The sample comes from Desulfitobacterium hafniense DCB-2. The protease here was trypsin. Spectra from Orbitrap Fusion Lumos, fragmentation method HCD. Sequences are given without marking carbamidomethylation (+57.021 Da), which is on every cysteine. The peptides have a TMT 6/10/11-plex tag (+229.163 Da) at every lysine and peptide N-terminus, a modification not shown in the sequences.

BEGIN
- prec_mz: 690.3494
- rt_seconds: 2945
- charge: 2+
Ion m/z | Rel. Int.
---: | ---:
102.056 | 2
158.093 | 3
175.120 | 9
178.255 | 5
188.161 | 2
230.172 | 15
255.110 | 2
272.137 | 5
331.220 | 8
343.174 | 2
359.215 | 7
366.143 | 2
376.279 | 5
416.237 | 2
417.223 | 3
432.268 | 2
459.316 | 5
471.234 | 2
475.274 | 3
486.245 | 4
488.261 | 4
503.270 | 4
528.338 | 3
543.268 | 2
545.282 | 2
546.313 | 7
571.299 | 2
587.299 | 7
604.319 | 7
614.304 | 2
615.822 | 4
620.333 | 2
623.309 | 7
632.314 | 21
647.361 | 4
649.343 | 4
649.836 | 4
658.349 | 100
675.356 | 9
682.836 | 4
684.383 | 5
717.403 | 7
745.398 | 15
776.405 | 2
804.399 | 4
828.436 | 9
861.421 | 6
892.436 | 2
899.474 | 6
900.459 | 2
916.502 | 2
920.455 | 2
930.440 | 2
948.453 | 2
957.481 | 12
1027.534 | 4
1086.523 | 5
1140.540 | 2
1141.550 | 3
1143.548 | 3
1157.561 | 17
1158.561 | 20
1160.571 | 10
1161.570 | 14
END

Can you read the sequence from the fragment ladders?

The precursor ion at m/z 690.3494 carries charge 2+, so its neutral mass is 1378.684 Da.

Reading the y ions from the C-terminus, with water plus a proton (19.018) as the start:
y1 175.120: +156.102 = R
y3 417.223: +242.103 = a mass that would fit N + Q
y4 488.261: +71.038 = A
The gap from the last y ion to the whole peptide (MH+) is 891.43, which corresponds to an unassigned stretch

Starting from a proton (1.007), the b series reads from the N-terminus:
b1 359.215: +358.208 = E with the terminal +229.16
b2 416.237: +57.022 = G
b3 503.270: +87.033 = S
b4 632.314: +129.044 = E
b5 745.398: +113.084 = L/I
b6 892.436: +147.038 = M(+15.99)

These singly charged ions give only part of the sequence: EGSELM[Oxidation]A<gap 242.103>R. I and L are not distinguished.

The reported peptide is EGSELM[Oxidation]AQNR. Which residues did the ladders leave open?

242.103: QN, 242.102 by calculation
The whole peptide comes to 1378.671 Da, against 1378.684 measured.

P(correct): 99%
Peak assignments: 175.120 -> y1; 417.223 -> y3; 488.261 -> y4; 359.215 -> b1; 416.237 -> b2; 503.270 -> b3; 632.314 -> b4; 745.398 -> b5; 892.436 -> b6; 158.093 -> y1-NH3; 272.137 -> y2-NH3; 471.234 -> y4-NH3; 571.299 -> y5-CH4SO; 684.383 -> y6-CH4SO; 900.459 -> y8-CH4SO; 957.481 -> y9-CH4SO; 614.304 -> b4-H2O; 828.436 -> b6-CH4SO; 899.474 -> b7-CH4SO; 1027.534 -> b8-CH4SO; 331.220 -> a1; 475.274 -> a3; 604.319 -> a4; 717.403 -> a5; 658.349 -> precursor-CH4SO 2+; 102.056 -> imm. E; 230.172 -> tag ion